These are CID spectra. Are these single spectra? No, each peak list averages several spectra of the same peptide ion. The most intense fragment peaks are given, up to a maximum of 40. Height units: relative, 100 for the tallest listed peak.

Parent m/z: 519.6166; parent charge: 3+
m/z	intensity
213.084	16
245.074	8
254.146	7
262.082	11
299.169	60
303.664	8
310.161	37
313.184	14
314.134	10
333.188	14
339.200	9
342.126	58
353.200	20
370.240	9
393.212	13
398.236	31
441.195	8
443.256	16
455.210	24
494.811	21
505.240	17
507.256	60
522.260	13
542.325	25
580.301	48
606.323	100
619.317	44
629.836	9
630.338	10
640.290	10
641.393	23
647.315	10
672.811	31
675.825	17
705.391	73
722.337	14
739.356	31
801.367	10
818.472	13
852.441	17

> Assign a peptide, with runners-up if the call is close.
GQLVPDEIVVNM(ox)VK
Est. probability: 99%

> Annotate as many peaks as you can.
| m/z | ion |
|---|---|
| 606.323 | y5 |
| 705.391 | y6 |
| 299.169 | b3 |
| 507.256 | y4 |
| 342.126 | internal-PDE |
| 580.301 | y10++ |
| 398.236 | b4 |
| 739.356 | b7 |
| 542.325 | y5-CH4SO |
| 455.210 | internal-PDEI |
| 641.393 | y6-CH4SO |
| 353.200 | y6++ |
| 852.441 | b8 |
| 213.084 | internal-PD |
| 443.256 | y4-CH4SO |
| 313.184 | internal-VVN |
| 722.337 | b7-NH3 |
| 818.472 | y7 |
| 393.212 | y3 |
| 262.082 | internal-NM(ox) |
| 630.338 | y11++ 13C |
| 629.836 | y11++ |
| 370.240 | a4 |
| 303.664 | y5++ |
| 245.074 | internal-DE |
| 441.195 | internal-VPDE |

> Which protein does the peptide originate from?
Adenylate kinase, chloroplastic (ADK1, P43188), residues 61 to 74.